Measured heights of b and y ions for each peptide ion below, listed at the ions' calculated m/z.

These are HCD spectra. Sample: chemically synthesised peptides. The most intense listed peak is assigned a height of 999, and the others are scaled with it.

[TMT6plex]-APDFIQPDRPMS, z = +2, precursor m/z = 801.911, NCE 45
237.090 100 y2
301.207 789 b1
334.143 300 y3
398.260 40 b2
472.237 80 y8 2+
490.244 480 y4
513.287 999 b3
660.355 410 b4
702.324 130 y6
773.440 110 b5
830.383 30 y7
901.498 50 b6
943.467 30 y8
1090.535 100 y9
1113.578 10 b8
1302.615 30 y11

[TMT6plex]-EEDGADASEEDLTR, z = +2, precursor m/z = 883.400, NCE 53
175.119 999 y1
276.167 180 y2
359.213 430 b1
389.251 500 y3
488.255 180 b2
504.278 80 y4
603.282 480 b3
633.320 50 y5
660.304 340 b4
731.341 140 b5
846.368 480 b6
917.405 50 b7
920.432 50 y8

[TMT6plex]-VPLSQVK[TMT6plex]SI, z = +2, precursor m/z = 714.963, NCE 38
329.239 999 b1
539.375 36 b3
550.847 71 y8 2+
576.392 214 y3
605.900 71 b7 2+
626.407 36 b4
649.416 36 b8 2+
675.460 107 y4
754.466 36 b5
803.519 71 y5
853.534 36 b6
890.551 143 y6
1003.635 36 y7
1100.688 714 y8

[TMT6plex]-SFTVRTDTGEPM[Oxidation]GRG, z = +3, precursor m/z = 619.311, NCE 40
232.140 63 y2
289.162 179 y3
317.202 137 b1
410.748 168 b5 2+
461.271 53 b6 2+
464.271 263 b2
518.785 925 b7 2+
533.250 147 y5
565.318 599 b3
569.309 315 b8 2+
597.819 210 b9 2+
662.341 999 b10 2+
664.387 263 b4
710.867 105 b11 2+

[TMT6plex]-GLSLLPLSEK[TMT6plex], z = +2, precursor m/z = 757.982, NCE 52
287.192 549 b1
376.276 160 y1
400.276 519 b2
487.308 999 b3
505.318 40 y2
592.350 90 y3
600.392 220 b4
705.434 10 y4
713.476 50 b5
802.487 50 y5

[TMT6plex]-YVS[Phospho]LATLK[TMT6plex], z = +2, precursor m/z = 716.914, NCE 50
376.276 569 y1
393.234 999 b1
489.360 220 y2
492.302 260 b2
590.407 160 y3
661.445 110 y4
774.529 30 y5

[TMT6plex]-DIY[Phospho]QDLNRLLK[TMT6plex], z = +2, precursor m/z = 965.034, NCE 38
345.197 999 b1
376.276 719 y1
458.281 290 b2
489.360 280 y2
493.340 270 y6 2+
550.853 40 y7 2+
602.444 270 y3
614.882 40 y8 2+
664.316 140 b8 2+
701.311 140 b3
720.858 90 b9 2+
736.397 50 y9 2+
758.545 90 y4
777.400 140 b10 2+
792.939 679 y10 2+
829.369 100 b4
872.588 110 y5
944.396 559 b5
985.672 679 y6
1057.480 30 b6
1100.699 90 y7
1171.523 40 b7
1228.757 40 y8
1327.625 20 b8
1471.787 40 y9
1553.793 30 b10
1584.871 50 y10

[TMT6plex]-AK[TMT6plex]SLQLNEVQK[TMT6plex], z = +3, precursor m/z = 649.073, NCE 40
301.207 120 b1
329.736 60 b2 2+
373.252 170 b3 2+
376.276 440 y1
429.794 410 b4 2+
493.824 999 b5 2+
504.334 559 y2
550.366 280 b6 2+
603.403 290 y3
607.387 430 b7 2+
671.908 460 b8 2+
721.443 110 b9 2+
732.445 170 y4
745.497 70 b3
785.472 50 b10 2+
823.006 40 y10 2+
846.488 260 y5
858.581 90 b4
959.572 140 y6
986.640 160 b5
1087.631 40 y7
1287.747 40 y9
1342.809 40 b8

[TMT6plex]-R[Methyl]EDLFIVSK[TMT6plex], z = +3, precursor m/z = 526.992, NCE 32
265.168 30 b2 2+
281.692 40 y3 2+
322.682 999 b3 2+
376.276 190 y1
379.224 150 b4 2+
452.758 450 b5 2+
463.308 899 y2
509.300 450 b6 2+
558.834 180 b7 2+
562.376 709 y3
602.350 20 b8 2+
644.357 50 b3
675.460 160 y4
757.441 40 b4
822.529 40 y5
904.509 140 b5
935.613 130 y6
1017.593 70 b6
1116.661 10 b7

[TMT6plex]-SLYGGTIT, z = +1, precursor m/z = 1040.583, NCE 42
317.202 999 b1
430.286 420 b2
593.350 170 b3
650.371 150 b4
707.393 170 b5
808.440 30 b6

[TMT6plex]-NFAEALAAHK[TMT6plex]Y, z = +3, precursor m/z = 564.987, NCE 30
182.081 20 y1
338.703 899 y3 2+
344.213 40 b1
374.221 390 y4 2+
409.740 350 y5 2+
466.282 120 y6 2+
491.282 100 b2
501.800 160 y7 2+
539.339 969 y2
562.319 140 b3
577.811 210 b9 2+
601.840 20 y9 2+
675.374 80 y10 2+
676.398 749 y3
691.361 519 b4
747.435 450 y4
762.398 999 b5
818.472 270 y5
875.482 300 b6
931.556 40 y6
946.520 230 b7
1002.593 20 y7
1017.557 350 b8

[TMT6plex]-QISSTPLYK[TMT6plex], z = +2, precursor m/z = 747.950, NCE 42
358.229 999 b1
376.276 759 y1
471.313 230 b2
539.339 360 y2
558.345 230 b3
645.377 210 b4
652.423 60 y3
746.425 230 b5
749.476 519 y4
937.556 40 y6
956.561 60 b7
1024.588 100 y7
1137.672 40 y8

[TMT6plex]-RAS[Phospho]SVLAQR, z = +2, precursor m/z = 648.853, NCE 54
175.119 999 y1
293.687 70 y5 2+
303.178 100 y2
374.215 80 y3
386.271 270 b1
487.299 80 y4
586.367 140 y5
673.399 40 y6